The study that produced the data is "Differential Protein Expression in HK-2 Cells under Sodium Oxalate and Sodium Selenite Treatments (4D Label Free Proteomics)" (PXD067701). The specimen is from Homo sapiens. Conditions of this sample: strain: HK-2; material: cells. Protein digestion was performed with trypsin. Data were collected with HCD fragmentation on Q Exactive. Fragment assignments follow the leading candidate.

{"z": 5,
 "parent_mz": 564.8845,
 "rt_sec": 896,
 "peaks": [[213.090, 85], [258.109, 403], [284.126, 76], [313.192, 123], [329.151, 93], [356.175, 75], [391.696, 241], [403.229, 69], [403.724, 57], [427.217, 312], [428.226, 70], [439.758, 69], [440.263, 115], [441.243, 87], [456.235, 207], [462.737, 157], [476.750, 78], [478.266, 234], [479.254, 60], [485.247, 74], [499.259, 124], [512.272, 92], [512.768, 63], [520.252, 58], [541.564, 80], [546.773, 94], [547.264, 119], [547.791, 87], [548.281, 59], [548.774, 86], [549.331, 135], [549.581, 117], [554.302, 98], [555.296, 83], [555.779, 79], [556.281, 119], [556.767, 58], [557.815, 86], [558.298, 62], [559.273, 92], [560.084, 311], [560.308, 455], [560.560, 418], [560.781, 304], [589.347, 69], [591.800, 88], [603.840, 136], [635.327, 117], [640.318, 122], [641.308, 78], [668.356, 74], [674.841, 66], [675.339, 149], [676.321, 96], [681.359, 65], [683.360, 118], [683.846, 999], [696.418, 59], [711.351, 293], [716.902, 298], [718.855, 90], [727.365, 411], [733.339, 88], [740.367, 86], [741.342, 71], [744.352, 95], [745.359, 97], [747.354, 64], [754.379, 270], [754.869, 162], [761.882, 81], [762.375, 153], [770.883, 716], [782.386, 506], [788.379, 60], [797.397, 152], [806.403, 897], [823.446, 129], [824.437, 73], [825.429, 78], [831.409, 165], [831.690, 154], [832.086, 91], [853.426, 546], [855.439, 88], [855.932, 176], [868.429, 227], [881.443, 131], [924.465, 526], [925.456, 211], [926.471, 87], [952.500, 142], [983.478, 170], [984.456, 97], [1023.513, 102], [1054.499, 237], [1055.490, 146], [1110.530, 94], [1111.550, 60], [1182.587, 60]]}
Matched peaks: 440.263 (y4); 554.302 (y5 +N); 683.360 (y6 +E); 868.429 (y8 +GQ); 983.478 (y9 +N[Deamidated]); 1054.499 (y10 +A); 1182.587 (y11 +K); 591.800 (y11 2+); 635.327 (y12 2+ +S); 683.846 (y13 2+ +P); 456.235 (y13 3+); 727.365 (y14 2+ +S); 485.247 (y14 3+); 770.883 (y15 2+ +S); 806.403 (y16 2+ +A); 855.932 (y17 2+ +V); 831.409 (y25 3+); 258.109 (b3 +GEA); 329.151 (b4 +A); 782.386 (b8); 391.696 (b8 2+); 520.252 (b11 2+ +GEA); 1110.530 (b12 +A); 674.841 (y13-H2O 2+); 761.882 (y15-H2O 2+); 762.375 (y15-NH3 2+); 797.397 (y16-H2O 2+); 546.773 (b12-H2O 2+); 547.264 (b12-NH3 2+); 675.339 (b15-H2O 2+); 718.855 (b16-H2O 2+); 284.126 (internal PGE); 313.192 (internal PSK); 428.226 (internal AAER); 499.259 (internal PSKAN[Deamidated]); 556.281 (internal PSKAN[Deamidated]G)
Putative IDs:
#1 GEAAAERPGEAAVASSPSKAN[Deamidated]GQENGHVK, highly likely, 90%
#2 GEAAAERPGEAAVASSPSKANGQEN[Deamidated]GHVK, less likely, 5%
Too few site-determining ions to place the modification firmly.
Elemental formula: C115H186N38O45; Error: +15.1 ppm; Share of listed intensity explained: 46%; Backbone bonds with an ion: 17 of 28; Precursor neutral mass: 2819.386 Da; Residues the ladder does not order: G1-A3, A5-P8, G9-A11, G22-Q23, G26-K29